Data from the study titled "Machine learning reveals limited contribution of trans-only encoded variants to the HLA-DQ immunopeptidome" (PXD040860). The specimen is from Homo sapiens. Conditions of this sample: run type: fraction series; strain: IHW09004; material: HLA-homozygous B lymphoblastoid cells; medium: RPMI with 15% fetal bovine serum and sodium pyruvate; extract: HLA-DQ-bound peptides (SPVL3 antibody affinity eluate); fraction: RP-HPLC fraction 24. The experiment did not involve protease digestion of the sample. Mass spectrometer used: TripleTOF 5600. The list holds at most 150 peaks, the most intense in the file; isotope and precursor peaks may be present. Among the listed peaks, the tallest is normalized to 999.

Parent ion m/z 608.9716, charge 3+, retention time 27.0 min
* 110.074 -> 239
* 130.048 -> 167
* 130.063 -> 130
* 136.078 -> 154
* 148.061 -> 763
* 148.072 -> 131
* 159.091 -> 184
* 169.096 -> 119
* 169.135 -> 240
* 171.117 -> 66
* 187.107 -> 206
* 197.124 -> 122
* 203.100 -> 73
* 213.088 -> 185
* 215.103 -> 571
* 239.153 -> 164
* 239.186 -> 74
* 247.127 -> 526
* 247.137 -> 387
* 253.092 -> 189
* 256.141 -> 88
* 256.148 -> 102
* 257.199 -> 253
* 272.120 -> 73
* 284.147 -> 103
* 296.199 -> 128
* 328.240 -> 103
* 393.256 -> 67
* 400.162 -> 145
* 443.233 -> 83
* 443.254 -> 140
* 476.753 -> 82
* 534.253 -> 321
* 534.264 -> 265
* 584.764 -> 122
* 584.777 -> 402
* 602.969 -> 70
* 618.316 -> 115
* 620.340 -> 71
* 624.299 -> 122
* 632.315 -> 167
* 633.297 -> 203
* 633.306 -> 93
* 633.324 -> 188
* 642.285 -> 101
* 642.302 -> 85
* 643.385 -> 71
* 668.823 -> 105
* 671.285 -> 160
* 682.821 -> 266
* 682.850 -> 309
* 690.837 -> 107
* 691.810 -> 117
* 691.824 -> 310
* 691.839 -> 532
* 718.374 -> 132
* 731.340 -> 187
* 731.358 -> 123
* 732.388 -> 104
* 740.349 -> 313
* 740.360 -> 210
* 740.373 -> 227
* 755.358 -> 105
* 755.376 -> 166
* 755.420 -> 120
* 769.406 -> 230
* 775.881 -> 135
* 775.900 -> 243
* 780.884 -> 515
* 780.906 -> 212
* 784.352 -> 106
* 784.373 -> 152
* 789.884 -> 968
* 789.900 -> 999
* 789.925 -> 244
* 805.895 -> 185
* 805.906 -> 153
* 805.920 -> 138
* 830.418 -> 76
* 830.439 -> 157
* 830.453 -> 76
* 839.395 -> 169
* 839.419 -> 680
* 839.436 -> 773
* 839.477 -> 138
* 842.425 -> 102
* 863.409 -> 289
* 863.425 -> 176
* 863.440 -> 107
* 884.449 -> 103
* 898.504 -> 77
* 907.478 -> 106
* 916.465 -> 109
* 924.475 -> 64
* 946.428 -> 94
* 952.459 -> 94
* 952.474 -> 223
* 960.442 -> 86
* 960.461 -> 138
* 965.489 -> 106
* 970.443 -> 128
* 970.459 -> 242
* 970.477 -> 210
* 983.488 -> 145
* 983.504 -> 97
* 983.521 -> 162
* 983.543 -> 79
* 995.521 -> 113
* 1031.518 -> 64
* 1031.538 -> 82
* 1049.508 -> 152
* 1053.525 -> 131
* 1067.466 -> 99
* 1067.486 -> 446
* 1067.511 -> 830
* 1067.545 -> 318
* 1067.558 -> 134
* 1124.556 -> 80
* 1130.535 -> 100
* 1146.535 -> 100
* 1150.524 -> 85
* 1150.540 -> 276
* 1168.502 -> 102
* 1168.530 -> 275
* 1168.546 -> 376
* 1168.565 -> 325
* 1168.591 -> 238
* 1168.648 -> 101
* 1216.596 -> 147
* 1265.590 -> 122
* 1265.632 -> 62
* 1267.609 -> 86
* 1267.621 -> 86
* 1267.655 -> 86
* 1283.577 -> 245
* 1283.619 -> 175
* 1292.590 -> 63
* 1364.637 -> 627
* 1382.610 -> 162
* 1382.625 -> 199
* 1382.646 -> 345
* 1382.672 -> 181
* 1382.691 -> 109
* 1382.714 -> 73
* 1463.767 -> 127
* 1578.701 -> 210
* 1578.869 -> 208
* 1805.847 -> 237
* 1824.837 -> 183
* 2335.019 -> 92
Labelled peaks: 148.06 -> y1; 247.13 -> y2; 443.25 -> y4; 755.38 -> y12++; 805.91 -> y13++; 863.41 -> y14++; 215.10 -> b2; 983.49 -> b8; 1267.62 -> b10; 1382.65 -> b11; 691.82 -> b11++; 740.35 -> b12++; 789.88 -> b13++; 839.42 -> b14++; 130.05 -> y1-H2O; 965.49 -> b8-H2O; 1364.64 -> b11-H2O; 682.82 -> b11-H2O++; 731.36 -> b12-H2O++; 780.88 -> b13-H2O++; 830.42 -> b14-H2O++; 187.11 -> a2; 602.97 -> precursor-H2O+++; 296.20 -> internal-PVV; 400.16 -> internal-DFH; 110.07 -> imm. H; 159.09 -> imm. W
What it could be:
1. VDTPWLRDFHDPVVE 99%
Chemical formula: C84H121N21O25; Calculated monoisotopic mass: 1823.8842 Da; Mass error: +4.8 ppm; Bonds covered: 9 of 14; Protein match: CMRF35-like molecule 8 (CD300A, Q9UGN4); Position in protein: 105-119; Measured neutral mass: 1823.893 Da; Residues the ladder does not order: P4-D8, F9-H10